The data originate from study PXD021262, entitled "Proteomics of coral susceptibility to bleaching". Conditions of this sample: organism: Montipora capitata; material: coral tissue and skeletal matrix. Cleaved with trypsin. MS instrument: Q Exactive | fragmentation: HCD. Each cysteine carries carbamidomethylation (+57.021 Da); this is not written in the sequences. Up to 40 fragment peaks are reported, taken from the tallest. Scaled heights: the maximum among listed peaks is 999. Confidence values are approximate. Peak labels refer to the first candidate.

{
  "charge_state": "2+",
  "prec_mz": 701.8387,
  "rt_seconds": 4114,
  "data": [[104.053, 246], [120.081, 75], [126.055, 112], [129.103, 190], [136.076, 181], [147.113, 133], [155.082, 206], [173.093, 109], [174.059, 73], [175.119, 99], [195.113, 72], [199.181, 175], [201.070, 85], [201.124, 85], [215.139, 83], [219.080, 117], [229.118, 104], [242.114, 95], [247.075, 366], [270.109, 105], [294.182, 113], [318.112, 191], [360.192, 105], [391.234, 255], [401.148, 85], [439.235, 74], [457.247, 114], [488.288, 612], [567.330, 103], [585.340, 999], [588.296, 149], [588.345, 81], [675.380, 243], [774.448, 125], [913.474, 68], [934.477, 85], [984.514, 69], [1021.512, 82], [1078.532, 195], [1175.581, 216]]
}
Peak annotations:
- y1+ +K, 147.11
- y2+ +F, 294.18
- y3+ +P, 391.23
- y4+ +P, 488.29
- y5+ +P, 585.34
- y8+ +NDV, 913.47
- y8++, 457.25
- y9+ +A, 984.51
- b2+ +MD, 247.08
- b3+ +A, 318.11
- y1-H2O+, 129.10
- b4-H2O+, 401.15
- a2+, 219.08
- int(AT-H2O), 155.08
- int(AT), 173.09
- int(PP), 195.11
- int(PPPF), 439.24
- imm(M), 104.05
- imm(F), 120.08
Match: MDATANDVPPPFK, 99%
Calculated monoisotopic mass: 1401.6599 Da | Intensity explained: 61% | Backbone bonds with an ion: 9 of 12 | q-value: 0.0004 | Observed mass: 1401.663 Da | Stretches of unproven order: M1-D2, N6-V8